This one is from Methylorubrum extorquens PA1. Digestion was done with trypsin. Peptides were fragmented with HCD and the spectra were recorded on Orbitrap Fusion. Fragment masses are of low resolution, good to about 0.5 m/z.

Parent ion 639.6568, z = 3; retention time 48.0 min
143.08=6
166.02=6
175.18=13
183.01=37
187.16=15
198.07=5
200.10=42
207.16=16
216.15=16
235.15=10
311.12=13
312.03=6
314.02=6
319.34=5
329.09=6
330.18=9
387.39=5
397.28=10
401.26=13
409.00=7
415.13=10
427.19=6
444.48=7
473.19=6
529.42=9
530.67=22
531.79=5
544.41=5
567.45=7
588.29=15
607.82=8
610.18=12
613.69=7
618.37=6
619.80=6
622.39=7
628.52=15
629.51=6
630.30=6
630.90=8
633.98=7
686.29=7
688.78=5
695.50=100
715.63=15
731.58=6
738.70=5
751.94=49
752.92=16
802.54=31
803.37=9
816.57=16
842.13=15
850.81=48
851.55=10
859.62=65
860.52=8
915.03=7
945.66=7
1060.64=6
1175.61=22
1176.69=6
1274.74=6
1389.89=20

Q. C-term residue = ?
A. It is arginine (R).

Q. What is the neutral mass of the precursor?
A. First m/z − 1.00728, then × 3: 1915.949 Da.

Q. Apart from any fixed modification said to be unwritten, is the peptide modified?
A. No.

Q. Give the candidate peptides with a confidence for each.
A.
* AQNTIDVDDETGEKLIR | 0.99

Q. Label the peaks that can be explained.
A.
695.50 y12^2
859.62 y15^2
751.94 y13^2
200.10 b2
183.01 b2-17
802.54 y14^2
530.67 y9^2
1175.61 y10
1389.89 y12
816.57 y7
715.63 y6
588.29 y10^2
175.18 y1
401.26 y3
610.18 y16-18^3
397.28 b4-18
415.13 b4
330.18 y5^2
529.42 y4
945.66 y8
409.00 y7^2
633.98 precursor-18^3
314.02 b3
1176.69 y10 13C
1274.74 y11
473.19 y8^2
1060.64 y9

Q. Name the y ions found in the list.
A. y1, y3, y4, y5, y6, y7, y8, y9, y10, y11, y12, y13, y14 and y15.

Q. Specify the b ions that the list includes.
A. b2, b3 and b4.